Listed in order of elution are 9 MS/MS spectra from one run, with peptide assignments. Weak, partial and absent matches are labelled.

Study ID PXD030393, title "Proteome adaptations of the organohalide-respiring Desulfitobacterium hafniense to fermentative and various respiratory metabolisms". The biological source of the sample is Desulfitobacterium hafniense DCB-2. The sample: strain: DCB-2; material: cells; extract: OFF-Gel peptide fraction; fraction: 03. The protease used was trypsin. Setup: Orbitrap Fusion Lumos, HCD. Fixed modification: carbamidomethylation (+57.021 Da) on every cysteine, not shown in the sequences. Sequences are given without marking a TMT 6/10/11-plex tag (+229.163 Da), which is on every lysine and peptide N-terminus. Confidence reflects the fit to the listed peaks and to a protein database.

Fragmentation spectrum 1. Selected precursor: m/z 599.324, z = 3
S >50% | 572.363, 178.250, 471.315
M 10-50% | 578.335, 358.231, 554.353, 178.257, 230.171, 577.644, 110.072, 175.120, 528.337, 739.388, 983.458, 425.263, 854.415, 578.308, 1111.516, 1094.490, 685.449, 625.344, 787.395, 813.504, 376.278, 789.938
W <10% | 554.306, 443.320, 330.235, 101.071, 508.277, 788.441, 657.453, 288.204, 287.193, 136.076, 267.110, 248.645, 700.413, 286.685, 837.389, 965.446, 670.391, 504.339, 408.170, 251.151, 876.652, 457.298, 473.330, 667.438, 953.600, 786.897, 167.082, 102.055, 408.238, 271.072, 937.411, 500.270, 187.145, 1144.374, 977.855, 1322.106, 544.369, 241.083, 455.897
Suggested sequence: GAITIQEN[Deamidated]NAEHIR
Certainty: 95%
Chemical formula: C73[13C]4H127N22[15N]O26
Theoretical neutral mass: 1794.9427 Da
What each peak is:
| m/z | ion |
|---|---|
| 101.071 | imm Q |
| 102.055 | imm E |
| 110.072 | imm H |
| 175.120 | y1 |
| 230.171 | intact tag |
| 251.151 | int(HI) |
| 267.110 | int(EH) |
| 287.193 | b1 |
| 288.204 | y2 |
| 330.235 | a2 |
| 358.231 | b2 |
| 408.238 | y3-NH3 |
| 425.263 | y3 |
| 443.320 | a3 |
| 471.315 | b3 |
| 544.369 | a4 |
| 554.306 | y4 |
| 554.353 | b4-H2O |
| 572.363 | b4 |
| 625.344 | y5 |
| 657.453 | a5 |
| 667.438 | b5-H2O |
| 685.449 | b5 |
| 739.388 | y6 |
| 813.504 | b6 |
| 837.389 | y7-NH3 |
| 854.415 | y7 |
| 965.446 | y8-H2O |
| 983.458 | y8 |
| 1094.490 | y9-NH3 |
| 1111.516 | y9 |

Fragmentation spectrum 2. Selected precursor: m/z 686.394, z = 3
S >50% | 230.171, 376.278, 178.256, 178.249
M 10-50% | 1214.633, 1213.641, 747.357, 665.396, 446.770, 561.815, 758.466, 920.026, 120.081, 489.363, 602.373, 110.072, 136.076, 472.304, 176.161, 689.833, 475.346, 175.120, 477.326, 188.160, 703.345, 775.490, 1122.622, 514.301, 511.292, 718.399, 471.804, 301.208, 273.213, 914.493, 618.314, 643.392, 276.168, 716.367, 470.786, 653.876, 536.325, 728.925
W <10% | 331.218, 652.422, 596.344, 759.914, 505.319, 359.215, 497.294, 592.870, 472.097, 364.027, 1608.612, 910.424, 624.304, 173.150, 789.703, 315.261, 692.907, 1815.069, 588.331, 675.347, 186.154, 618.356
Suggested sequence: KW[Trp->Kynurenin]DETIAEM[Oxidation]VK
Certainty: 90%
Chemical formula: C83[13C]12H156N17[15N]3O27S
Theoretical neutral mass: 2056.1483 Da
What each peak is:
| m/z | ion |
|---|---|
| 230.171 | intact tag |
| 376.278 | y1 |
| 446.770 | b3²⁺ |
| 475.346 | y2 |
| 511.292 | b4²⁺ |
| 561.815 | b5²⁺ |
| 618.356 | b6²⁺ |
| 653.876 | b7²⁺ |
| 718.399 | b8²⁺ |
| 758.466 | y5-CH4SO |
| 1122.622 | b5 |

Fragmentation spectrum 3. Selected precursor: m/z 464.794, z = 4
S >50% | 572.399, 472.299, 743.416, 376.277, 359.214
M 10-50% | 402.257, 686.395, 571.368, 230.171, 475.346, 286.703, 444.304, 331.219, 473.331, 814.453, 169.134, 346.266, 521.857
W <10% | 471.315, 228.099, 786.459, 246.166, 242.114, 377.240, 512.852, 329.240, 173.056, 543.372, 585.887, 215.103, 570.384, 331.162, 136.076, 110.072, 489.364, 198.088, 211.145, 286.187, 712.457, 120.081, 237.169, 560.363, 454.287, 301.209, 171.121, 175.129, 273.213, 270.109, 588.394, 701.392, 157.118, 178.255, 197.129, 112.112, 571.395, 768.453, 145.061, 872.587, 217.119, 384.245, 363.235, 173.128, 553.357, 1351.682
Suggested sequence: ELVDGAP[Oxidation]KPVK
Certainty: 50%
Other candidates: ELVDGAPKP[Oxidation]VK, probability 25%; anything else, probability 25%
The site of the modification is ambiguous.
What each peak is for the leading candidate:
| m/z | ion |
|---|---|
| 145.061 | int(DG-CO) |
| 169.134 | int(PV-CO) |
| 173.056 | int(DG) |
| 197.129 | int(PV) |
| 215.103 | int(VD) |
| 230.171 | intact tag |
| 242.114 | int(GAP[Oxidation]) |
| 286.703 | y3²⁺ |
| 331.219 | a1 |
| 359.214 | b1 |
| 376.277 | y1 |
| 444.304 | a2 |
| 454.287 | b2-H2O |
| 471.315 | int(P[Oxidation]K) |
| 472.299 | b2 |
| 475.346 | y2 |
| 521.857 | y5²⁺ |
| 543.372 | a3 |
| 553.357 | b3-H2O |
| 571.368 | b3 |
| 572.399 | y3 |
| 585.887 | y7²⁺ |
| 686.395 | b4 |
| 743.416 | b5 |
| 786.459 | a6 |
| 814.453 | b6 |

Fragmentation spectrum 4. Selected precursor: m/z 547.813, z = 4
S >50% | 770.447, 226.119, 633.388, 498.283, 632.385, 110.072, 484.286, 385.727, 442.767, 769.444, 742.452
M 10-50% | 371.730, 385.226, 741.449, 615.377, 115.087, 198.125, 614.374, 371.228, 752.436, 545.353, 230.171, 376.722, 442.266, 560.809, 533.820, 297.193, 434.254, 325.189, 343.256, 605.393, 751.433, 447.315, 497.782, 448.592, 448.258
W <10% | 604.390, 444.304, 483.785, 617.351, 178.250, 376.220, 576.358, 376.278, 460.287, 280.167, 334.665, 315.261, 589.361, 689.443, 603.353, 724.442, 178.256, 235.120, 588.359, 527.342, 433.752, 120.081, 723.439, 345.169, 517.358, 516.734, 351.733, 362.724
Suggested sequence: KDEAW[Dioxidation]LHELEAK
Certainty: 40%
Other candidates: anything else, probability 60%
What each peak is:
| m/z | ion |
|---|---|
| 110.072 | imm H |
| 230.171 | intact tag |
| 280.167 | y3-NH3²⁺ |
| 351.733 | b2²⁺ |
| 376.278 | y1 |
| 442.767 | b4-H2O²⁺ |
| 447.315 | y2 |
| 560.809 | b5²⁺ |
| 576.358 | y3 |
| 617.351 | b6²⁺ |
| 689.443 | y4 |

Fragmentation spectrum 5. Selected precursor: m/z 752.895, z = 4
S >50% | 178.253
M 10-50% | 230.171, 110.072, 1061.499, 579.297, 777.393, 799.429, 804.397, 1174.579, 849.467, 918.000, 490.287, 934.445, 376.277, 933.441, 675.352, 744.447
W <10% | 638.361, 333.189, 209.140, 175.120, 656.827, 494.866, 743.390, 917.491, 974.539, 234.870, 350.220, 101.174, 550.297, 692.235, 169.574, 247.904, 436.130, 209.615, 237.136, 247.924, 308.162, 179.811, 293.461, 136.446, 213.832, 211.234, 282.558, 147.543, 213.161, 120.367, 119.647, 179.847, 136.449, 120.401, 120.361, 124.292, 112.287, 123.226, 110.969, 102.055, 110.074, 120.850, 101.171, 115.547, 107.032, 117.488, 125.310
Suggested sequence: SQETEEQIHVLIVDSHRPFAEGTR as its M+1 isotope
Certainty: 90%
Chemical formula: C127[13C]4H208N37[15N]O43
Theoretical neutral mass: 3006.5362 Da
What each peak is:
| m/z | ion |
|---|---|
| 102.055 | imm E |
| 110.072 | imm H |
| 175.120 | y1 |
| 230.171 | intact tag |
| 333.189 | y3 |
| 350.220 | int(IHV) |
| 579.297 | y10²⁺ |
| 675.352 | b4 |
| 777.393 | y7 |
| 799.429 | y14²⁺ |
| 804.397 | b5 |
| 917.491 | y16²⁺ |
| 918.000 | y16²⁺ iso1 |
| 933.441 | b6 |
| 934.445 | b6 iso1 |
| 1061.499 | b7 |
| 1174.579 | b8 |

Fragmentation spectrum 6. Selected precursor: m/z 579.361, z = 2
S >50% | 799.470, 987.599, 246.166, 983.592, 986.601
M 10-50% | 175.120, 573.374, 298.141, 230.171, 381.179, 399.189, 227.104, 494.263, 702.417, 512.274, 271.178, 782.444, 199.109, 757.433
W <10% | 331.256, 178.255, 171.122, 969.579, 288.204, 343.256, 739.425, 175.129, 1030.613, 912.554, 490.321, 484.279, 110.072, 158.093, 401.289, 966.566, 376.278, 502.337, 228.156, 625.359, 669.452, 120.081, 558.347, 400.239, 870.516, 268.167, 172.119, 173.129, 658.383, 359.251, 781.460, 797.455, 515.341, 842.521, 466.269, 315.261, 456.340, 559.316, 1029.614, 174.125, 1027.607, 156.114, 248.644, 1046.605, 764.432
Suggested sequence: none found

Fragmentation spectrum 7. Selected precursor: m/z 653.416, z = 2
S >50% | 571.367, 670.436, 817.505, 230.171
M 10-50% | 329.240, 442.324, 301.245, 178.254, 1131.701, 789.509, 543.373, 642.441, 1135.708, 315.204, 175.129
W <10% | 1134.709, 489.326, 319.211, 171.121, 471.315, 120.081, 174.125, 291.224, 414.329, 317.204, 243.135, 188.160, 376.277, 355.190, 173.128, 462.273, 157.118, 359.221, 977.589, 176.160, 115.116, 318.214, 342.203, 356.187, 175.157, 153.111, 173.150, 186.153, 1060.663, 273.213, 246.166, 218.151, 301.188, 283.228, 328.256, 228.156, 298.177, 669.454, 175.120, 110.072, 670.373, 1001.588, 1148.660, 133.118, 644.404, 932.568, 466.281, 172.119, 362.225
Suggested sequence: VLEVFP[Oxidation]K
Certainty: 90%
Chemical formula: C57[13C]8H106N10[15N]2O15
Theoretical neutral mass: 1304.8110 Da
What each peak is:
| m/z | ion |
|---|---|
| 120.081 | imm F |
| 230.171 | intact tag |
| 243.135 | int(LE) |
| 301.245 | a1 |
| 329.240 | b1 |
| 342.203 | int(LEV) |
| 376.277 | y1 |
| 414.329 | a2 |
| 442.324 | b2 |
| 471.315 | y2-H2O |
| 489.326 | y2 |
| 543.373 | a3 |
| 571.367 | b3 |
| 642.441 | a4 |
| 644.404 | parent-H2O²⁺ |
| 670.436 | b4 |
| 789.509 | a5 |
| 817.505 | b5 |
| 977.589 | y6 |

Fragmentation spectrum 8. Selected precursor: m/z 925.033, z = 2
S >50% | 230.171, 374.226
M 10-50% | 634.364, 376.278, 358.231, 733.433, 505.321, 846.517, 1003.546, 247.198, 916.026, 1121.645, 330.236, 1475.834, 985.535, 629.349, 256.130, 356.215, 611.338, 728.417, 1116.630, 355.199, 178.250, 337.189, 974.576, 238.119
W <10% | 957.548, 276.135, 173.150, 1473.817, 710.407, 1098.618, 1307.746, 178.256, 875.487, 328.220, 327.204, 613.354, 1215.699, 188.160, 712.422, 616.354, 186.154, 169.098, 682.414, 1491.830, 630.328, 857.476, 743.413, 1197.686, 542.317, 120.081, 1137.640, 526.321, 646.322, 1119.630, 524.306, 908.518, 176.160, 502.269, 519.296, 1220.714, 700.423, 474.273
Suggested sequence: QP[Oxidation]ASVFQLVEEK
Certainty: 70%
Other candidates: anything else, probability 30%
What each peak is:
| m/z | ion |
|---|---|
| 120.081 | imm F |
| 230.171 | intact tag |
| 276.135 | int(FQ) |
| 330.236 | a1 |
| 358.231 | b1 |
| 376.278 | y1 |
| 505.321 | y2 |
| 524.306 | b3-H2O |
| 542.317 | b3 |
| 611.338 | b4-H2O |
| 616.354 | y3-H2O |
| 629.349 | b4 |
| 634.364 | y3 |
| 646.322 | int(P[Oxidation]ASVFQ) |
| 700.423 | a5 |
| 710.407 | b5-H2O |
| 728.417 | b5 |
| 733.433 | y4 |
| 846.517 | y5 |
| 857.476 | b6-H2O |
| 875.487 | b6 |
| 916.026 | parent-H2O²⁺ |
| 957.548 | y6-NH3 |
| 974.576 | y6 |
| 985.535 | b7-H2O |
| 1003.546 | b7 |
| 1098.618 | b8-H2O |
| 1116.630 | b8 |
| 1121.645 | y7 |
| 1197.686 | b9-H2O |
| 1215.699 | b9 |
| 1220.714 | y8 |
| 1307.746 | y9 |
| 1473.817 | y11-H2O |
| 1491.830 | y11 |

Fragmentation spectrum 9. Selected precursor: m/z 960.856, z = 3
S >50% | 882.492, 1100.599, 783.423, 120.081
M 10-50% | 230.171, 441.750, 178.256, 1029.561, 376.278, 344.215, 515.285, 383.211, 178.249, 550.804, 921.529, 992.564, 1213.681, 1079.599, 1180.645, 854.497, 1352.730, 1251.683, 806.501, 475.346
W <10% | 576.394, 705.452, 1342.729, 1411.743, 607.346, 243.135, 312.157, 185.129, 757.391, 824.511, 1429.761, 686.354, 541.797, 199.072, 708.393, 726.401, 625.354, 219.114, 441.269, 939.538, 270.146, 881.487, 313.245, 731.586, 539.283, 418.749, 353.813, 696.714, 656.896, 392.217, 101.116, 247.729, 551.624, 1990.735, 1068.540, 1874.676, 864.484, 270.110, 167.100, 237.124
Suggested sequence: not identified